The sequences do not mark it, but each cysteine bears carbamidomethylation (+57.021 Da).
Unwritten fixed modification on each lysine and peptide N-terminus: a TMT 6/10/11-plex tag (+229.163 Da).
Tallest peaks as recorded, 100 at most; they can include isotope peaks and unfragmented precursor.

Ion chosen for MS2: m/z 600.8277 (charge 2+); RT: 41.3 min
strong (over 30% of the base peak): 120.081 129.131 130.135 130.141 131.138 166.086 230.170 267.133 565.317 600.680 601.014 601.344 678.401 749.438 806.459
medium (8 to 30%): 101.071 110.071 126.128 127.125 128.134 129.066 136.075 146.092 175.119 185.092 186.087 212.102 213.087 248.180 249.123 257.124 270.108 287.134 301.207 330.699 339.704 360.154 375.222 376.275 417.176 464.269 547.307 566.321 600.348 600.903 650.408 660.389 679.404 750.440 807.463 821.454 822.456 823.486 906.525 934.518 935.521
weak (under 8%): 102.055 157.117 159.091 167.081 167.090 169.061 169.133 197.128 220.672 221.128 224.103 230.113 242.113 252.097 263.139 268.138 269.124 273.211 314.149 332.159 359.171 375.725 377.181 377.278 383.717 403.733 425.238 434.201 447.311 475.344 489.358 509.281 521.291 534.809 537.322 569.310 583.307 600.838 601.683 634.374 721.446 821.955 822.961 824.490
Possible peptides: {"AYTLAGQTF": "firm"}
PTMs: only the fixed ones; Elemental formula: C53[13C]4H86N11[15N]O16; Theoretical neutral mass: 1199.6389 Da; Mass error: +1.6 ppm; Intensity explained: 62%; Backbone bonds with an ion: 8 of 8; Precursor neutral mass: 1199.641 Da; Order not fixed by the main ion series: none
Peak assignments:
ion	m/z
imm(Q)	101.07
imm(F)	120.08
tag reporter	126.13
tag reporter	127.13
tag reporter	128.13
internal AG	129.07
tag reporter	129.13
tag reporter	130.14
tag reporter	130.14
tag reporter	131.14
imm(Y)	136.08
y1+	166.09
y1+ isotope	167.09
internal GQ	186.09
internal QT-H2O	212.10
internal QT	230.11
whole tag	230.17
y2-H2O+	249.12
internal AGQ	257.12
y2+	267.13
y2+ isotope	268.14
internal GQT-H2O	269.12
a1+	273.21
internal GQT	287.13
b1+	301.21
y3-H2O+	377.18
y4-H2O+	434.20
b2+	464.27
a3+	537.32
b3-H2O+	547.31
b3+	565.32
b3+ isotope	566.32
a4+	650.41
b4-H2O+	660.39
b4+	678.40
b4+ isotope	679.40
a5+	721.45
b5+	749.44
b5+ isotope	750.44
b6+	806.46
b6+ isotope	807.46
a7+	906.53
b7+	934.52
b7+ isotope	935.52

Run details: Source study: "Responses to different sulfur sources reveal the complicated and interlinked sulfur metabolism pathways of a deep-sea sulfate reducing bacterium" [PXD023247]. The specimen is from Oceanidesulfovibrio marinus. The sample: run type: fraction series; strain: CS1; material: cells. The peptides result from digestion with trypsin. Instrument: Q Exactive Plus (fragmentation by HCD).